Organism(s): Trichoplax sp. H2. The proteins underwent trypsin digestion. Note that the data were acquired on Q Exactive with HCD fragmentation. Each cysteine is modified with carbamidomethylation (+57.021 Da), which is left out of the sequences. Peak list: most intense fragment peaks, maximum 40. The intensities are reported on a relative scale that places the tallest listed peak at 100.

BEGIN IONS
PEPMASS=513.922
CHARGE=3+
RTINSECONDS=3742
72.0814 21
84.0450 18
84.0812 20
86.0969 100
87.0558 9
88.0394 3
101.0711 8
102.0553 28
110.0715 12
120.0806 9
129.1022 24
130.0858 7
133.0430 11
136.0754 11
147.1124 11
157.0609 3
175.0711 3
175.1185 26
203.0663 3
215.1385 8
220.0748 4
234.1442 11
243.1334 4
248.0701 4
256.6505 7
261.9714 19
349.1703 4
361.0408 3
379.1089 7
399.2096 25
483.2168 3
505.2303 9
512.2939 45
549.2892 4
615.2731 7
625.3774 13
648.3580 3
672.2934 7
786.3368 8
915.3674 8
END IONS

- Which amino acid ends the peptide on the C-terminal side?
  Arginine, i.e. R.

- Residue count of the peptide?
  Peptide length = 13 residues.

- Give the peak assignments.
  175.1185 y1+, 399.2096 y3+, 512.2939 y4+, 256.6505 y4++, 625.3774 y5+, 615.2731 b5+, 672.2934 b6+, 786.3368 b7+, 483.2168 b4-NH3+, 215.1385 int. EI-CO, 243.1334 int. EI, 84.0450 E-H2O immonium, 86.0969 L/I immonium, 87.0558 N immonium, 88.0394 D immonium, 102.0553 E immonium, 110.0715 H immonium

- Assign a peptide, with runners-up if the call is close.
  1. IRDDDGNEILSHR (confidence 0.99)
Probably mixed in: CSMVTVDSK/2 at m/z 513.73, with 147.1124 y1+, 234.1442 y2+, 248.0701 b2+, 349.1703 y3+, 379.1089 b3+, 549.2892 y5+, 648.3580 y6+